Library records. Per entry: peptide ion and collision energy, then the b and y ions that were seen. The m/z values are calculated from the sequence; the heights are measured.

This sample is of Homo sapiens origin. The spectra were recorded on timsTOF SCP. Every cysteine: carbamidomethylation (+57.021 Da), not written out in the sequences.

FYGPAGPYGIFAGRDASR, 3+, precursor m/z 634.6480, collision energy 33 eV
311.139 472 = b2+
333.188 678 = y3+
368.160 450 = b3+
525.278 678 = y10++
606.810 561 = y11++
655.336 689 = y12++
683.847 578 = y13++
719.365 689 = y14++
767.892 261 = y15++
796.402 1000 = y16++
877.934 589 = y17++
910.409 289 = b9+
1049.549 372 = y10+
1170.562 344 = b11+

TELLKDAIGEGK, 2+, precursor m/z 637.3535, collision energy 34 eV
231.098 529 = b2+
344.182 1000 = b3+
457.266 471 = b4+
689.346 569 = y7+
771.425 186 = b7+
817.441 412 = y8+
930.525 358 = y9+
1043.609 368 = y10+
1127.594 167 = b11+

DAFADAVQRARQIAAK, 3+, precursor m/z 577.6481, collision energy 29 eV
334.140 799 = b3+
405.177 431 = b4+
520.204 750 = b5+
521.317 715 = y9++
601.307 792 = b11++
606.370 618 = y11++
663.884 889 = y12++
699.402 840 = y13++
772.936 1000 = y14++
792.916 764 = b15++

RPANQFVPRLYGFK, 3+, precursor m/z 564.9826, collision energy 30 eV
284.154 707 = b5++
294.181 383 = y2+
357.688 459 = b6++
439.241 387 = b4+
440.756 365 = y7++
533.799 590 = b9++
567.300 1000 = b5+
590.341 392 = b10++
627.350 113 = y5+
671.873 504 = b11++
700.383 504 = b12++
714.368 342 = b6+
768.920 387 = y13++
773.917 622 = b13++
880.504 320 = y7+

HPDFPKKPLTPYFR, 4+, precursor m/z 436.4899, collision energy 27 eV
235.119 724 = b2+
291.655 935 = y4++
322.187 748 = y2+
350.146 772 = b3+
485.251 634 = y3+
497.214 219 = b4+
582.303 1000 = y4+
594.267 455 = b5+
683.351 301 = y5+

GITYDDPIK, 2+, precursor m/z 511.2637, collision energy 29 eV
260.197 373 = y2+
357.250 900 = y3+
472.277 593 = y4+
587.304 300 = y5+
750.367 280 = y6+
851.415 1000 = y7+

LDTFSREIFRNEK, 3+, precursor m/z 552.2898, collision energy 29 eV
229.118 759 = b2+
330.166 542 = b3+
555.285 1000 = b9++
633.336 384 = b10++
663.352 496 = y10++
693.368 646 = y5+
713.875 880 = y11++
720.367 496 = b6+
754.878 767 = b12++
771.389 759 = y12++
935.495 444 = y7+

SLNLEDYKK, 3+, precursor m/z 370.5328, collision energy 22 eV
315.166 949 = b3+
398.216 975 = y6++
438.271 1000 = y3+
553.298 813 = y4+
682.341 534 = y5+
795.425 788 = y6+

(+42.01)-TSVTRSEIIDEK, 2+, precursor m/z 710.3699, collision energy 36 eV
276.155 1000 = y2+
391.182 771 = y3+
431.214 330 = b4+
504.266 436 = y4+
587.315 248 = b5+
617.350 344 = y5+
746.393 404 = y6+
803.389 422 = b7+
916.473 289 = b8+
1029.557 330 = b9+
1144.584 390 = b10+
1273.627 193 = b11+
1276.674 147 = y11+

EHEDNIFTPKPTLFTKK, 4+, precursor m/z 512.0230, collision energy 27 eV
275.208 1000 = y2+
417.758 787 = y7++
523.324 565 = y4+
625.221 361 = b5+
834.508 582 = y7+